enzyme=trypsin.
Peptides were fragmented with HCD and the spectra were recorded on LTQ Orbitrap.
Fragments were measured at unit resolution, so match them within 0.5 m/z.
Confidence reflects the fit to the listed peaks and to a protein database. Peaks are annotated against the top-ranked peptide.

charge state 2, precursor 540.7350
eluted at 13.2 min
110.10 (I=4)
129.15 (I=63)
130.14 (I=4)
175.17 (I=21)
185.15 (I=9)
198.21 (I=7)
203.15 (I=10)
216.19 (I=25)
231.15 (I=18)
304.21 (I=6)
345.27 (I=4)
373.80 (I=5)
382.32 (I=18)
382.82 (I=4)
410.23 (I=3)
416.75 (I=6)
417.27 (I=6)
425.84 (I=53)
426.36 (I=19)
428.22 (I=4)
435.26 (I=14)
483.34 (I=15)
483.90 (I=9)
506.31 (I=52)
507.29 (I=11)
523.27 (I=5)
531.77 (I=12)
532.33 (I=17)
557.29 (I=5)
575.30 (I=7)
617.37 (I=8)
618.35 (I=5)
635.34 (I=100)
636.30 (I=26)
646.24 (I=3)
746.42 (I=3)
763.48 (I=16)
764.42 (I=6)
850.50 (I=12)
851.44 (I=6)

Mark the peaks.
[(175.17, "y1"), (304.21, "y2"), (435.26, "y3"), (506.31, "y4"), (635.34, "y5"), (763.48, "y6"), (382.32, "y6(2+)"), (850.50, "y7"), (425.84, "y7(2+)"), (483.34, "y8(2+)"), (231.15, "b2"), (575.30, "b5"), (646.24, "b6"), (417.27, "y3-18"), (617.37, "y5-18"), (746.42, "y6-17"), (416.75, "y7-18(2+)"), (428.22, "b4-18"), (557.29, "b5-18"), (203.15, "a2"), (531.77, "precursor-18(2+)"), (507.29, "y4 M+1"), (636.30, "y5 M+1"), (764.42, "y6 M+1"), (851.44, "y7 M+1")]

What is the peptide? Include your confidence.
{"DDSKEAMER": 0.99}